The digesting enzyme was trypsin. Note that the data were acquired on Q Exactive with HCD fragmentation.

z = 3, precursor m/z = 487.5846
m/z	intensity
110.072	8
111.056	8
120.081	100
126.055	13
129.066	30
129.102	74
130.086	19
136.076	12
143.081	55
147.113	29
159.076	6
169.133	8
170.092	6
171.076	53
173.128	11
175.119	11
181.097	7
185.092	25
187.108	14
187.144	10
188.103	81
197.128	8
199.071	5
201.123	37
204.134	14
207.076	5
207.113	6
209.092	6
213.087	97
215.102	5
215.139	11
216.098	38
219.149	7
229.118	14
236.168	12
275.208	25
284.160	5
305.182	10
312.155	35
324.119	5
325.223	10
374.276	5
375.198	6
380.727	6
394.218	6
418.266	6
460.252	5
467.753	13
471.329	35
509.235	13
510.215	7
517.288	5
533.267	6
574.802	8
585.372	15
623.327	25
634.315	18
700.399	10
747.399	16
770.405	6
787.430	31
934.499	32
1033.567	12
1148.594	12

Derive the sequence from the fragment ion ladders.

The neutral mass calculated from the precursor m/z 487.5846 and charge 3+ is 1459.732 Da.

y ions: C-terminus first, starting mass water plus a proton (19.018):
y1 147.113: +128.095 = K
y2 275.208: +128.095 = K
y3 374.276: +99.068 = V
y4 471.329: +97.053 = P
y5 585.372: +114.043 = N
y6 700.399: +115.027 = D
y7 787.430: +87.031 = S
y8 934.499: +147.069 = F
y9 1033.567: +99.068 = V
y10 1148.594: +115.027 = D
Mass difference, last y ion to MH+: 312.15 = a gap, not read here

Sequence with mass gaps: <312.15>DVFSDNPVKK.

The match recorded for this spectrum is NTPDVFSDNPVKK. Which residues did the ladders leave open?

Gap 312.15 -> NTP (312.143)
The peptide's calculated mass is 1459.731 Da.

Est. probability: 99%
Annotation:
- 120.081: immonium F
- 129.102: y1-18
- 130.086: y1-17
- 147.113: y1
- 169.133: int. PV-28
- 185.092: int. PD-28
- 187.108: int. DV-28
- 188.103: a2
- 197.128: int. PV
- 199.071: b2-17
- 213.087: int. PD
- 215.102: int. DV
- 216.098: b2
- 236.168: y4(2+)
- 275.208: y2
- 312.155: int. PDV
- 325.223: int. PVK
- 374.276: y3
- 394.218: y7(2+)
- 467.753: y8(2+)
- 471.329: y4
- 509.235: b5-18
- 510.215: b5-17
- 517.288: y9(2+)
- 574.802: y10(2+)
- 585.372: y5
- 623.327: y11(2+)
- 700.399: y6
- 770.405: y7-17
- 787.430: y7
- 934.499: y8
- 1033.567: y9
- 1148.594: y10